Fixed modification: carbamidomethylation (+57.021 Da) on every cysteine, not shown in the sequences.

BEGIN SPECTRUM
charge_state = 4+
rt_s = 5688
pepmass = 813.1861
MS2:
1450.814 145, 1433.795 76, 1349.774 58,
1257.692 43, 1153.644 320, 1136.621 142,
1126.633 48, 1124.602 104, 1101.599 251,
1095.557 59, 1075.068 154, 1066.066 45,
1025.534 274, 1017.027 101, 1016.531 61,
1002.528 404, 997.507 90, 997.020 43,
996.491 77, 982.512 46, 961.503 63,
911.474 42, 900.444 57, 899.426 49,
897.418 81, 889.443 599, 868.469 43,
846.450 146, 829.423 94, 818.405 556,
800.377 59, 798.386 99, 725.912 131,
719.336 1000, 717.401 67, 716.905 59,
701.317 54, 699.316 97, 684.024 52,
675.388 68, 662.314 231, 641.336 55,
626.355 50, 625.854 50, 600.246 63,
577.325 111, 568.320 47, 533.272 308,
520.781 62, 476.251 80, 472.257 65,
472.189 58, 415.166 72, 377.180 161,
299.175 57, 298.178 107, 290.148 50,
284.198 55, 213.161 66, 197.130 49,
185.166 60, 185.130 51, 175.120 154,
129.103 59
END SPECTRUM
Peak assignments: y1 (175.12); y2 (290.15); y3 (377.18); y4 (476.25); y5 (533.27); y6 (662.31); y7 (719.34); y8 (818.41); y9 (889.44); y10 (1002.53); y11 (1101.60); y13 (1257.69); b3 (299.18); b7 (846.45); b8 2+ (472.26); b9 2+ (520.78); b10 (1153.64); b10 2+ (577.33); b11 2+ (625.85); b12 (1349.77); b12 2+ (675.39); b13 (1450.81); b13 2+ (725.91); b16 2+ (868.47); b18 2+ (961.50); b19 2+ (997.02); b20 2+ (1025.53); b21 2+ (1075.07); b22 2+ (1124.60); b7-NH3 (829.42); b10-NH3 (1136.62); b10-H2O 2+ (568.32); b13-NH3 (1433.80); b13-H2O 2+ (716.91); b13-NH3 2+ (717.40); b20-H2O 2+ (1016.53); b20-NH3 2+ (1017.03); b21-H2O 2+ (1066.07); int(IA) (185.13); int(VI-CO) (185.17); int(PV) (197.13); int(VI) (213.16); int(VIA) (284.20); int(PVT) (298.18); int(PGME) (415.17); int(PGMEG) (472.19); b11 2+ 13C (626.36)
Matches:
1. QGLYDRLPPLPVTPGMEGAGVVIAVGEGVSDR (prob. 99%)
Calculated monoisotopic mass: 3248.6863 Da | Mass error: +8.9 ppm | Share of listed intensity explained: 87% | Protein match: Synaptic vesicle membrane protein VAT-1 homolog (VAT1, Q99536) | Protein positions: 97-128 | Organism: Homo sapiens | Observed mass: 3248.715 Da

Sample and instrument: The sample comes from Homo sapiens. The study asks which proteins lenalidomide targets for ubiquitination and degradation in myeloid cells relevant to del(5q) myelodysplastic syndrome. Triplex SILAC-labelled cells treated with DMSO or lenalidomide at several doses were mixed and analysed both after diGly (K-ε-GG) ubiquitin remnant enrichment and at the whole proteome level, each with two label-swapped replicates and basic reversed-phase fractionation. Sample conditions: extract: whole proteome; method: triplex SILAC (light/medium/heavy), basic reversed-phase fractionation, Q Exactive; silac mix: light DMSO, medium lenalidomide 1 uM, heavy lenalidomide 10 uM; fraction: 19. Cleavage enzyme: trypsin. Fragmentation used: HCD.